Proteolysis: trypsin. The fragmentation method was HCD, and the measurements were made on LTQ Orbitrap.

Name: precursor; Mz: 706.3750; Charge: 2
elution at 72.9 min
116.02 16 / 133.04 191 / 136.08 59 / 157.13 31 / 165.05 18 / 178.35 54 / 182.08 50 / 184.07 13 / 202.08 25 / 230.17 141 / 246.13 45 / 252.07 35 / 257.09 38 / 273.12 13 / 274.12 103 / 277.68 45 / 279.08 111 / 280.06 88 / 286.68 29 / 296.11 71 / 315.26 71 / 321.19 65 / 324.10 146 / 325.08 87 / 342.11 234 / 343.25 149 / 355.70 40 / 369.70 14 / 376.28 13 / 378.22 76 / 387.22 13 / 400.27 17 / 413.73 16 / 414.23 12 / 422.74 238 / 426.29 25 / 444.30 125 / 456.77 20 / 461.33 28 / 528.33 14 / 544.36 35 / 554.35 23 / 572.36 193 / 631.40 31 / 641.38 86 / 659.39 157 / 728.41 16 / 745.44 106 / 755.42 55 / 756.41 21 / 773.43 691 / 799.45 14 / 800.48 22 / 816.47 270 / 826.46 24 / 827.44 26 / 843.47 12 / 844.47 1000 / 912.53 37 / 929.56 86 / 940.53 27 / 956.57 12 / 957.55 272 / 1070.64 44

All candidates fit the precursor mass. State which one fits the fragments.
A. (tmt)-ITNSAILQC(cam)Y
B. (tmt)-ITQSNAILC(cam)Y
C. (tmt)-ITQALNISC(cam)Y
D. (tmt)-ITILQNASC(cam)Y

(tmt)-ITQSNAILC(cam)Y, candidate B. b and y ions matched to peaks: 5 for A, 10 for B, 6 for C and 5 for D.

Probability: 0.99
Labelled peaks:
133.04: imm(C(cam))
136.08: imm(Y)
182.08: y1+
184.07: int(SN-H2O)
202.08: int(SN)
230.17: whole tag
246.13: int(LC(cam)-CO)
273.12: int(SNA)
274.12: int(LC(cam))
315.26: a1+
324.10: y2-H2O+
342.11: y2+
343.25: b1+
426.29: b2-H2O+
444.30: b2+
544.36: a3+
554.35: b3-H2O+
572.36: b3+
631.40: a4+
641.38: b4-H2O+
659.39: b4+
745.44: a5+
755.42: b5-H2O+
756.41: b5-NH3+
773.43: b5+
816.47: a6+
826.46: b6-H2O+
827.44: b6-NH3+
844.47: b6+
929.56: a7+
940.53: b7-NH3+
957.55: b7+
1070.64: b8+